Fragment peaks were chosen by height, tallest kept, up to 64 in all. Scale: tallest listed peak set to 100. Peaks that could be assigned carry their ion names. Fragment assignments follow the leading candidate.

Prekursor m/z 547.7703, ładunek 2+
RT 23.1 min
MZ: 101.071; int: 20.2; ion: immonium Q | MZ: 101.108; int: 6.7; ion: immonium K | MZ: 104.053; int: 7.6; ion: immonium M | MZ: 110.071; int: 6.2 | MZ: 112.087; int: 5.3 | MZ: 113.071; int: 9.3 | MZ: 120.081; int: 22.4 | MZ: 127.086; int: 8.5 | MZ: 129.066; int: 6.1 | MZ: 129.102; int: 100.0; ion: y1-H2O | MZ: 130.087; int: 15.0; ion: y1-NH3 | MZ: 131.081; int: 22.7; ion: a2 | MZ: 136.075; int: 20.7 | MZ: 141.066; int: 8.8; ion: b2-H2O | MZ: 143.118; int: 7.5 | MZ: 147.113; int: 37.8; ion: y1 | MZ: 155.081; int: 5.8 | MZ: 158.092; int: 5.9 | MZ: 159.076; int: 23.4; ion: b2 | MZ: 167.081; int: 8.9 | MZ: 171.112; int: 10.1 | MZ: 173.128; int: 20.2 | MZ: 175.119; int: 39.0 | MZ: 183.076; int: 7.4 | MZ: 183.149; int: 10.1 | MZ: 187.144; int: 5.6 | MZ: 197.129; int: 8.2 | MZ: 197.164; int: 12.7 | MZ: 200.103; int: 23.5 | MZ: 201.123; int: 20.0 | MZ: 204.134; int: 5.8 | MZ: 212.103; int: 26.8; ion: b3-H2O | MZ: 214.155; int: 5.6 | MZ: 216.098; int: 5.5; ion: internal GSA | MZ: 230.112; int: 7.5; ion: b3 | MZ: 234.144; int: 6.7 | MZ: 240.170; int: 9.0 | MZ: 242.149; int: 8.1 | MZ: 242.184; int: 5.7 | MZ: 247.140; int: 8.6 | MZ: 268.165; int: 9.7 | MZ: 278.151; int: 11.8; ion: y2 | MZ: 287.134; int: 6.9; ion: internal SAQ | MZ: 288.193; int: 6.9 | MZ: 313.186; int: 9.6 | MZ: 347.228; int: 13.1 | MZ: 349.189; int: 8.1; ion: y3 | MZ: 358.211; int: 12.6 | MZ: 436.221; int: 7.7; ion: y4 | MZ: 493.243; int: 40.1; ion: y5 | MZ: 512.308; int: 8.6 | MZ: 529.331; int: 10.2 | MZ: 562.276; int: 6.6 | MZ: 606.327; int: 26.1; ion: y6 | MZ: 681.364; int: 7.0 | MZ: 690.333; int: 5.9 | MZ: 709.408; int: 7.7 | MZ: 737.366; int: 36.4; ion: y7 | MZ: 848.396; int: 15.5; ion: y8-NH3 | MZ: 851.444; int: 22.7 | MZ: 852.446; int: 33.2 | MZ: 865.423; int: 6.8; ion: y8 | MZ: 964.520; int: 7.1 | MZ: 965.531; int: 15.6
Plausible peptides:
1) ASAQMIGSAMK - almost certain
Modified residues: none | Chemical formula: C44H79N13O15S2 | Theoretical neutral mass: 1093.5260 Da | Mass error: +0.0 ppm | Explained intensity: 47% | Bonds covered: 9 of 10 | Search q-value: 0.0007 | Measured neutral mass: 1093.526 Da | Residues whose order the peaks leave open: A1-S2

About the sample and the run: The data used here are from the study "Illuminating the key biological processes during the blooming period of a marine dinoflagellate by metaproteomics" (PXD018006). The sample under study is from Prorocentrum donghaiense. The digesting enzyme was trypsin. Mass spectrometer: Q Exactive HF. Fragmentation method: HCD.